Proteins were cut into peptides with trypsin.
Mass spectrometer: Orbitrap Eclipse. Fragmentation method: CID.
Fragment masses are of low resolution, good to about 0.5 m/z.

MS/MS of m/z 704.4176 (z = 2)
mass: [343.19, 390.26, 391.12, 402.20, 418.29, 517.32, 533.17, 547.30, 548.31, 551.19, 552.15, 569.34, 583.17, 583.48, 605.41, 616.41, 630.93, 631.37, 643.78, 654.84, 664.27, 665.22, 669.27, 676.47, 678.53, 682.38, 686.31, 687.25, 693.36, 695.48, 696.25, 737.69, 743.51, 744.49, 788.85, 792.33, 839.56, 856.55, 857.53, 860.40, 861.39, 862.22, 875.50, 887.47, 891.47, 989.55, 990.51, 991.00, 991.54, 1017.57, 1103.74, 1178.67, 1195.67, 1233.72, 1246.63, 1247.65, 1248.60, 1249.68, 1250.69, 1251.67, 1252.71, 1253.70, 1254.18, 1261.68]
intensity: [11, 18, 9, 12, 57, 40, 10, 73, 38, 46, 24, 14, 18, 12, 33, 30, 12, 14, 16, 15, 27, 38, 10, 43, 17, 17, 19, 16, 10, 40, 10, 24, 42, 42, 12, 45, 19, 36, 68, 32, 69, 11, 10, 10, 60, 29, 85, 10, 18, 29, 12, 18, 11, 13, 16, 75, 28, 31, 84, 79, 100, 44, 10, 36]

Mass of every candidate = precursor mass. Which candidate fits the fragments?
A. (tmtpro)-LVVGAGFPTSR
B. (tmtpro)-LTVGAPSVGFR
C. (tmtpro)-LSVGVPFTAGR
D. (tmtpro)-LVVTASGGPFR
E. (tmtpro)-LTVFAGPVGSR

The answer is (tmtpro)-LVVTASGGPFR, option D.

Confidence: firm, 99%
What each peak is: 533.17 is y5, 792.33 is y8, 891.47 is y9, 990.51 is y10, 418.29 is b1, 517.32 is b2, 616.41 is b3, 875.50 is b6, 989.55 is b8, 1233.72 is b10, 402.20 is y3-NH3, 857.53 is b6-H2O, 390.26 is a1, 695.48 is p-H2O^2+